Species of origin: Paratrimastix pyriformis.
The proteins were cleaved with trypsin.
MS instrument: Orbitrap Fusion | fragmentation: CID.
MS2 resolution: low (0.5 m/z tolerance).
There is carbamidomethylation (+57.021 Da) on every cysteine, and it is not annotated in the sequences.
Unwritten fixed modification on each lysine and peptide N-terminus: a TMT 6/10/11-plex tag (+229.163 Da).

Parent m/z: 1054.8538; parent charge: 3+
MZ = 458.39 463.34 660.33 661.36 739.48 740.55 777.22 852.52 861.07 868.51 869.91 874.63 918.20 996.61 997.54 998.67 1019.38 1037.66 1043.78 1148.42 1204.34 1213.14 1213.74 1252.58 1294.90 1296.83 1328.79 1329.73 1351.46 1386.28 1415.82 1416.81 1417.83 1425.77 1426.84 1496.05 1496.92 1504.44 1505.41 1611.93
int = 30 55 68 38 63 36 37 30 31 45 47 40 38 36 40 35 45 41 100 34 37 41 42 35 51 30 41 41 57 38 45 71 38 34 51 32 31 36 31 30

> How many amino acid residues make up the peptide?
23 amino acid residues.

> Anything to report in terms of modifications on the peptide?
Modifications to report: none.

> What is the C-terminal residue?
Lysine [K].

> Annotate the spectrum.
y2 +SK: 463.34
y4 +YL: 739.48
y5 +E: 868.51
y6 +Q: 996.61
y9 +CTA: 1328.79
y10 +S: 1415.82
y11 2+ +H: 777.22
y13 2+ +AN: 869.91
y19 2+: 1252.58
b2 +VE: 458.39
b4 +SD: 660.33
b9: 1296.83
b10 +E: 1425.77
b13 2+ +ANH: 874.63
b14 2+ +S: 918.20
b18 2+: 1148.42
b4 13C: 661.36
y4 13C: 740.55
y9 13C: 1329.73

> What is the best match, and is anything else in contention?
VESDFQTFLEANHSCTAQEYLSK (0.99)